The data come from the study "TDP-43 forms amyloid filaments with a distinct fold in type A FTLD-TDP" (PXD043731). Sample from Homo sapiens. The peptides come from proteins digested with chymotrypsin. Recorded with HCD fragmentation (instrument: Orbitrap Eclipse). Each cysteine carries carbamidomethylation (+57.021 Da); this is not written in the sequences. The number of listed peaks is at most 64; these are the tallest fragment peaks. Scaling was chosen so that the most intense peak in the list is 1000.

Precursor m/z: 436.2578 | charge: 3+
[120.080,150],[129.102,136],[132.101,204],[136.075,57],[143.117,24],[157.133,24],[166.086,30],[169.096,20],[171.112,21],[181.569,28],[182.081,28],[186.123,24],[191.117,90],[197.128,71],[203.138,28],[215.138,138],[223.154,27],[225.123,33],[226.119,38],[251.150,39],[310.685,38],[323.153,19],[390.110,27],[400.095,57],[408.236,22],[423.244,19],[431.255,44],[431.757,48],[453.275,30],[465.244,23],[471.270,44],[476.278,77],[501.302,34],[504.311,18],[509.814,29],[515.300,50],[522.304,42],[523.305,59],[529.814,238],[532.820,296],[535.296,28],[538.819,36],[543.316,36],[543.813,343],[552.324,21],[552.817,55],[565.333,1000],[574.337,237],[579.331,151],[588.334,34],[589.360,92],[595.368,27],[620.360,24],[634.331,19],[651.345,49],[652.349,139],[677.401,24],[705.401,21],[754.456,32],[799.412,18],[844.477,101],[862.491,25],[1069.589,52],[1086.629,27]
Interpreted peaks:
y1: 132.101
y2: 203.138
y8: 754.456
y10 2+: 504.311
y11 2+: 532.820
y12 2+: 589.360
b11 2+: 552.817
b12 2+: 588.334
b2-H2O: 225.123
b5-H2O: 535.296
b7-H2O: 705.401
b8-NH3: 862.491
b8-H2O 2+: 431.255
b10-H2O 2+: 515.300
b11-H2O 2+: 543.813
b12-H2O 2+: 579.331
a2: 215.138
int PAG: 226.119
b8-H2O 2+ iso1: 431.757
Suggested sequence: ELGPRGIRPAGAL (firm)
Molecular formula: C57H99N19O16 | Monoisotopic mass: 1305.7517 Da | Error: -0.1 ppm | Matched intensity: 33% | Bond coverage: 6 of 12 | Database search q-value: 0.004 | Source protein: Protoporphyrinogen oxidase (PPOX, P50336) | Protein's organism: Homo sapiens | Order not shown by the fragments: P4-R5, G6-G11